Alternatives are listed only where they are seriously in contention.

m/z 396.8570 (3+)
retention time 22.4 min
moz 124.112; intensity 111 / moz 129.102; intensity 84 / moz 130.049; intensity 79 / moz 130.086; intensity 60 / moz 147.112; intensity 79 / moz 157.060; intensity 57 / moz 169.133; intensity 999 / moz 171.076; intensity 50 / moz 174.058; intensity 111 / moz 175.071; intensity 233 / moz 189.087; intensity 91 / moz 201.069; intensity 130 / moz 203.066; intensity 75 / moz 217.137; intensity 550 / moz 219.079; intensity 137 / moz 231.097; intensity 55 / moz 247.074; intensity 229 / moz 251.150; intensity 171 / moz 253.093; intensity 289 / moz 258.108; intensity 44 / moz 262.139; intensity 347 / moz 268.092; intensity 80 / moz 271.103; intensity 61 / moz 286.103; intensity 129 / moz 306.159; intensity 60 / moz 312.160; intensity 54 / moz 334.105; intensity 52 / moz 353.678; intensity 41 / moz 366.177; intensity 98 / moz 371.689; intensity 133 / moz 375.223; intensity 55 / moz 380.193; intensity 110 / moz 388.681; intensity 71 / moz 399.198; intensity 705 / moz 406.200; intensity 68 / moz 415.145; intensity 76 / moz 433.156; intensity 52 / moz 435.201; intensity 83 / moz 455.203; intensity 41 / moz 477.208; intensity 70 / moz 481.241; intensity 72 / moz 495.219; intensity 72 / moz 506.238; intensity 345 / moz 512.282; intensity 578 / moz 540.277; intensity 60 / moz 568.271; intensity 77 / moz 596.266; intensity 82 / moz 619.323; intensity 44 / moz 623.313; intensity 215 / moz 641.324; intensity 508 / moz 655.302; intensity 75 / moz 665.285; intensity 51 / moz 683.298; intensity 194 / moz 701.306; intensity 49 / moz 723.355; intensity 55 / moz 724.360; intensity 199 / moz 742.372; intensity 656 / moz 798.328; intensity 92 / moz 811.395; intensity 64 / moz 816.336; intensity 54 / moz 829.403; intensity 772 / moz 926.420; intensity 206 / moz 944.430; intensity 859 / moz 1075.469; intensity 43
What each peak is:
129.102,y1-H2O
130.086,y1-NH3
147.112,y1
171.076,ST-H2O internal
175.071,DS-CO internal
189.087,ST internal
203.066,DS internal
217.137,a2
219.079,MD-CO internal
231.097,TE internal
247.074,MD internal
251.150,LH internal
253.093,HD internal
262.139,y2
312.160,y5-H2O++
334.105,MDS internal
366.177,LHD internal
371.689,y6++
380.193,ELH internal
399.198,y3
406.200,y7-H2O++
433.156,DSTE internal
481.241,TELH internal
495.219,ELHD internal
512.282,y4
623.313,y5-H2O
641.324,y5
724.360,y6-H2O
742.372,y6
811.395,y7-H2O
829.403,y7
926.420,y8-H2O
944.430,y8
1075.469,y9
Ranked matches: {"LMDSTELHDK": "99%"}
Modifications: none
Monoisotopic mass: 1187.5492 Da
Precursor error: -0.1 ppm
Explained intensity: 70%
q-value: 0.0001
Protein match: Putative pyridoxal phosphate-dependent acyltransferase (SAV0550, P60121)
Residues: 290-299
Protein's organism: Staphylococcus aureus
Order not fixed by the main ion series: none

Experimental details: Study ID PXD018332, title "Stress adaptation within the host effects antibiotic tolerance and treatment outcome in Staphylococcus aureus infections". Sampled organism(s): Staphylococcus aureus. Experimental condition: extract: insoluble protein fraction, trypsin digest. Digestion of the proteins employed trypsin. Acquisition was done on Q Exactive.